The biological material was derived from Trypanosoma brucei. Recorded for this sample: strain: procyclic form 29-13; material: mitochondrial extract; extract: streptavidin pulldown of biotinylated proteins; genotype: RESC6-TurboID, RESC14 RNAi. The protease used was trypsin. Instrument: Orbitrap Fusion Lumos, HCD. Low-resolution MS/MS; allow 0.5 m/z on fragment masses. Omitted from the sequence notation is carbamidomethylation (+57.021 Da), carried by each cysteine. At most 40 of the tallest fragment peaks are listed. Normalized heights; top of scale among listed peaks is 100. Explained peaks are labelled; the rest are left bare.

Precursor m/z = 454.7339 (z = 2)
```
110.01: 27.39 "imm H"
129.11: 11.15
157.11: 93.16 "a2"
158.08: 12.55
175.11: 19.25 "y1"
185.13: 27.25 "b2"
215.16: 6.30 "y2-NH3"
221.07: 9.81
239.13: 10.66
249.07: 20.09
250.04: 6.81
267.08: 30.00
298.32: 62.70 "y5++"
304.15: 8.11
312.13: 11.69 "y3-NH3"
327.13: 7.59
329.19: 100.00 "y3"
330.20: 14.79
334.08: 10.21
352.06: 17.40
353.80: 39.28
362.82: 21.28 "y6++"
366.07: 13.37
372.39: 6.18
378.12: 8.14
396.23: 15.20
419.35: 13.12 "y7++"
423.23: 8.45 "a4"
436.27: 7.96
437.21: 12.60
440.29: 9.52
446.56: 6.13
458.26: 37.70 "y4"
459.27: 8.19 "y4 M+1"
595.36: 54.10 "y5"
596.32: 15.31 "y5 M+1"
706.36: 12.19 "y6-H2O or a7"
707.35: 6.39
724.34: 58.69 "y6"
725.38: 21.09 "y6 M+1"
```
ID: AIEHEPGR
Conf.: 0.99
Monoisotopic mass: 907.4512 Da | Intensity explained: 68% | Backbone bonds with an ion: 6 of 7 | From protein: 60S ribosomal protein L2, putative (Tb05.28F8.80, Q57W56) | Protein positions: 47-54 | Organism: Trypanosoma brucei